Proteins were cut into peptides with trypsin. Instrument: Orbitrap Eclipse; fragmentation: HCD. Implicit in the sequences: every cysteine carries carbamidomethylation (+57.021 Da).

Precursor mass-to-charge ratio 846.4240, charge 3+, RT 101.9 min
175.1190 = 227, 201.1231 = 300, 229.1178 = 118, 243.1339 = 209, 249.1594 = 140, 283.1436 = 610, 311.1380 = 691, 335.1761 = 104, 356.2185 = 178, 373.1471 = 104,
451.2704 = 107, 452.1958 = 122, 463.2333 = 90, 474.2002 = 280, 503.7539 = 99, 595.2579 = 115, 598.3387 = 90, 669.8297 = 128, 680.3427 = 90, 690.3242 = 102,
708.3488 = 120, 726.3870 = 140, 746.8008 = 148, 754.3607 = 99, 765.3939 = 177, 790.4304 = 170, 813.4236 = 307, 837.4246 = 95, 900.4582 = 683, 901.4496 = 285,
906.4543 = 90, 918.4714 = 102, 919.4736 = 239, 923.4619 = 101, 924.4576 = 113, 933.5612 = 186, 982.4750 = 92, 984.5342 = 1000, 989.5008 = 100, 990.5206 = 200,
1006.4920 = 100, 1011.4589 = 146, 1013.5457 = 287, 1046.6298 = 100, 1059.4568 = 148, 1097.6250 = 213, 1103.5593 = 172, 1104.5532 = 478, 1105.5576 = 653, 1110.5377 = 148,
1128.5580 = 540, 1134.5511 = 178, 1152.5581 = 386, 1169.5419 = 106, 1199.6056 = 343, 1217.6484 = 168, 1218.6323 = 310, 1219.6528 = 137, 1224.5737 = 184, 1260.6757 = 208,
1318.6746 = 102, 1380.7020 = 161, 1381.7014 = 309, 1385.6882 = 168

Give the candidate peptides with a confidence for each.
{"AVTLHDQGTTQWADLSSQFYLR": "90%"}

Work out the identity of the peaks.
175.1190 [y_1] | 451.2704 [y_3] | 503.7539 [b_10-H2O++] | 598.3387 [y_4] | 669.8297 [b_12++] | 726.3870 [y_5] | 765.3939 [b_7] | 813.4236 [y_6] | 900.4582 [y_7] | 923.4619 [b_9] | 924.4576 [b_9 13C] | 1006.4920 [b_10-H2O] | 1013.5457 [y_8] | 1110.5377 [y_9-H2O] | 1128.5580 [y_9] | 1134.5511 [b_11-H2O] | 1152.5581 [b_11] | 1199.6056 [y_10] | 1385.6882 [y_11]
Apparently also in the isolation window: YFYINAEQVVQGMK (2+, m/z 845.42): 311.1380 [b_2] | 335.1761 [y_3] | 463.2333 [y_4] | 474.2002 [b_3] | 918.4714 [y_8] | 1103.5593 [y_10]